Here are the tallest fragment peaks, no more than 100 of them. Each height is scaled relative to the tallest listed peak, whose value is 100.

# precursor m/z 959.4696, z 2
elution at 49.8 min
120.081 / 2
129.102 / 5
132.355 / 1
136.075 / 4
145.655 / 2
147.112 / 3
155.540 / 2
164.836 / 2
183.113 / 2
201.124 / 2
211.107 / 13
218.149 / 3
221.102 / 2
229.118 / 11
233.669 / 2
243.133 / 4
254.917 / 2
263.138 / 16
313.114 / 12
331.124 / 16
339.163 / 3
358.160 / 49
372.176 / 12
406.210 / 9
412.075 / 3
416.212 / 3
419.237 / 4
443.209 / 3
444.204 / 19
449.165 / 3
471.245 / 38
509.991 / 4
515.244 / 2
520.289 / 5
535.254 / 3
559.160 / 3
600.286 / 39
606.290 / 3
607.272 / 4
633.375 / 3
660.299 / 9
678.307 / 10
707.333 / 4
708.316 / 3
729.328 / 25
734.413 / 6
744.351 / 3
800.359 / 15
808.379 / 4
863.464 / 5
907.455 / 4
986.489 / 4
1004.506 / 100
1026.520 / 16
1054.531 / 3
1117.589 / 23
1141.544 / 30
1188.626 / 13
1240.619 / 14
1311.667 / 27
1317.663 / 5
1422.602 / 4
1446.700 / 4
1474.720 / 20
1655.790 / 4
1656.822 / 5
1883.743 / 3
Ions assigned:
m/z 147.11: y1 +K
m/z 218.15: y2 +A
m/z 406.21: y4 +GM
m/z 535.25: y5 +E
m/z 606.29: y6 +A
m/z 707.33: y7 +T
m/z 808.38: y8 +T
m/z 907.46: y9 +V
m/z 1004.51: y10 +P
m/z 1117.59: y11 +L
m/z 1188.63: y12 +A
m/z 1317.66: y13 +E
m/z 1446.70: y14 +E
m/z 129.10: y1-H2O
m/z 201.12: y2-NH3
m/z 986.49: y10-H2O
m/z 372.18: internal-ELE
m/z 443.21: internal-LEEA
m/z 471.25: internal-VELE
Top hit: [Carbamyl]-SVELEEALPVTTAEGMAK
ID confidence: very likely, 90%
Other contenders: nothing close
Monoisotopic mass: 1916.9401 Da; Protein match: Histone H1.10 (H1-10, Q92522); Organism: Homo sapiens; Precursor neutral mass: 1916.925 Da; Order not fixed by the main ion series: S1-L4, G15-M16

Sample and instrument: The sample material stems from Homo sapiens. Digestion enzyme: trypsin. These are HCD spectra.